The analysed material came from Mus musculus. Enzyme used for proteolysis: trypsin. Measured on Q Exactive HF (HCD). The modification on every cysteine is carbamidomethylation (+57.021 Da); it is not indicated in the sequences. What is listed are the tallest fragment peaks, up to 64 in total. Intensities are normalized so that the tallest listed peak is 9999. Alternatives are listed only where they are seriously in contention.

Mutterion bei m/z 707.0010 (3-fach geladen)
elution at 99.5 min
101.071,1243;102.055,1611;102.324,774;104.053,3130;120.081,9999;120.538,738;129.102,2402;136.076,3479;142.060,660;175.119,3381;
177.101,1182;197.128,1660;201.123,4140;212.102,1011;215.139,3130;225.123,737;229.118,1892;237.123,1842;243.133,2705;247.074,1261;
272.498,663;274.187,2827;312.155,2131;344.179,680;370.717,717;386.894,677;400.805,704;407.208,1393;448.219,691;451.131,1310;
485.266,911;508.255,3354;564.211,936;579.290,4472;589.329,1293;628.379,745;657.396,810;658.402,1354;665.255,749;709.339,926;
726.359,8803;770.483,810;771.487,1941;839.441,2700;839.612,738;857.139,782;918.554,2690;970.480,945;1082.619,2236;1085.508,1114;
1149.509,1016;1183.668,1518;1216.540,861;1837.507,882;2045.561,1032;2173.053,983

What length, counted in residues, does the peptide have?
Residue count: 18.

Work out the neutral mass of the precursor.
2117.981 Da, calculated as (m/z − 1.00728) × 3.

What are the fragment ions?
102.055: a1, 104.053: imm. M, 120.081: imm. F, 175.119: y1, 215.139: a2, 225.123: b2-H2O, 243.133: b2, 247.074: internal MD, 344.179: internal LET, 407.208: y3, 451.131: internal GM[Oxidation]MD, 508.255: y4, 579.290: y5, 709.339: y6-NH3, 726.359: y6, 839.441: y7, 970.480: y8, 1085.508: y9, 1149.509: b10, 1216.540: y10

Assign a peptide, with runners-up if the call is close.
ELLETLGM[Oxidation]MDMLFATMTR
Reliability: very likely
Competing matches: ELLETLGMM[Oxidation]DMLFATMTR (long shot)
Same sequence; the site is what is uncertain.

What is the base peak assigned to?
m/z 120.081 represents imm. F, namely the immonium ion of phenylalanine.

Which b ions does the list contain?
b2 and b10.

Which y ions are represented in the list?
y1, y3, y4, y5, y6, y7, y8, y9 and y10.